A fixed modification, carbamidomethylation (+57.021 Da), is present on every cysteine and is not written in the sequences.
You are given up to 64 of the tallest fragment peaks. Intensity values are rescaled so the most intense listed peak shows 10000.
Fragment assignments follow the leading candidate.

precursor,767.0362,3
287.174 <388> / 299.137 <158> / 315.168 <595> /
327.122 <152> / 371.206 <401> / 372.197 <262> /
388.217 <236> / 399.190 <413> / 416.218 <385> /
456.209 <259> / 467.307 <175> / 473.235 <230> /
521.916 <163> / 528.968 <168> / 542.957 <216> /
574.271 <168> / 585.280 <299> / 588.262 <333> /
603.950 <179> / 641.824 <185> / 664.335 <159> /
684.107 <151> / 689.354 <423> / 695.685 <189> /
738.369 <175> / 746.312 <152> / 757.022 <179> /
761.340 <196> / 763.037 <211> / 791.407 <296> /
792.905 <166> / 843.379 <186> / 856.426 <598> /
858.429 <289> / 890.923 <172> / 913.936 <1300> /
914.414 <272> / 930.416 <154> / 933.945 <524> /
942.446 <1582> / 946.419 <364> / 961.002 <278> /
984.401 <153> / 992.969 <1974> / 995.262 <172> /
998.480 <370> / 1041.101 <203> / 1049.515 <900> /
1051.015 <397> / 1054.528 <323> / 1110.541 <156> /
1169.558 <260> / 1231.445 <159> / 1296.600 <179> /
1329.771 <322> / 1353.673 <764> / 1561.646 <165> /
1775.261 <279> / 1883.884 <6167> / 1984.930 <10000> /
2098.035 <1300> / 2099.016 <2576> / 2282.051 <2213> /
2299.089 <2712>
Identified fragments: 689.354 (y(6)); 1054.528 (y(9) +HVE); 1169.558 (y(10) +D); 585.280 (y(10)++); 641.824 (y(11)++ +I); 1353.673 (y(12) +A); 856.426 (y(15)++ +MNI); 913.936 (y(16)++ +D); 1883.884 (y(17) +G); 942.446 (y(17)++); 1984.930 (y(18) +T); 992.969 (y(18)++); 2098.035 (y(19) +I); 1049.515 (y(19)++); 315.168 (b(3) +SNI); 416.218 (b(4) +T); 473.235 (b(5) +G); 588.262 (b(6) +D); 946.419 (b(9) +MNI); 372.197 (y(3)-H2O); 933.945 (y(17)-NH3++); 399.190 (b(4)-NH3); 456.209 (b(5)-NH3); 287.174 (a(3)); 388.217 (a(4)); 2299.089 (precursor)
Suggested sequence: SNITGDMNIAIDHVEGELTNR (confidence 0.99)
Mass error: -1.8 ppm; Matched intensity: 73%; Cleavages seen: 10 of 20; Protein: T9SS type A sorting domain-containing protein (Fjoh_3108, A5FF99); Protein positions: 131-151; Organism: Flavobacterium johnsoniae; Precursor neutral mass: 2298.087 Da; Stretches of unproven order: S1-N2, M7-I9, H13-E15, G16-R21

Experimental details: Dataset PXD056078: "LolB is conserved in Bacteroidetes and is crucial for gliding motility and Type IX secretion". Sample source (organism): Flavobacterium johnsoniae. Digested with trypsin. Tandem mass spectra were obtained on timsTOF Pro.